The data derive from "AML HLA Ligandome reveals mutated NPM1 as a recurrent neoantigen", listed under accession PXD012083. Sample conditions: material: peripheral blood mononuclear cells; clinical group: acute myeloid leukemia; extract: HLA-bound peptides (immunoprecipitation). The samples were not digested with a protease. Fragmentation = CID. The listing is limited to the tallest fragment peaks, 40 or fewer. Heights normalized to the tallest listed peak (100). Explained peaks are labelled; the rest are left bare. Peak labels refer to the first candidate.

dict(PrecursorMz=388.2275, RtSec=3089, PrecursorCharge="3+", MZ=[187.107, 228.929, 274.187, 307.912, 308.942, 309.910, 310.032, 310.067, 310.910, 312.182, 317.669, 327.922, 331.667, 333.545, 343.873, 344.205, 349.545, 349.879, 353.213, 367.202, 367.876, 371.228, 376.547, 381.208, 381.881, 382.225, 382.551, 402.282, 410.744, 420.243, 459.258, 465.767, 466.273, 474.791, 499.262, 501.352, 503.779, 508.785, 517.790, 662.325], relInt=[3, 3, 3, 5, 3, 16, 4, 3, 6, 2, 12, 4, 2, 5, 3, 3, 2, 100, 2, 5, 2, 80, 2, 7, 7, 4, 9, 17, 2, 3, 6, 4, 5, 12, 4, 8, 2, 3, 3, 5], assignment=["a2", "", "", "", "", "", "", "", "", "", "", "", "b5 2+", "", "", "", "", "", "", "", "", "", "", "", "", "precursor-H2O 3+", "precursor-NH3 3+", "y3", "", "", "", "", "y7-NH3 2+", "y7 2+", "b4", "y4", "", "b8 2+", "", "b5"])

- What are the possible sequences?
  DVRQYVVRK
How sure: almost certain, 99%

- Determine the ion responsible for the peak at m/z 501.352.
  m/z 501.352 represents y4, namely the last 4 residues (VVRK), charge 1+.

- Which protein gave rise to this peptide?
  Small ribosomal subunit protein eS6 (RPS6, P62753), residues 152 to 160.

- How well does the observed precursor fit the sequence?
  Compared with the calculated m/z (388.2279), the error amounts to -1.0 ppm.

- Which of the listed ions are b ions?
  b4, b5 and b8.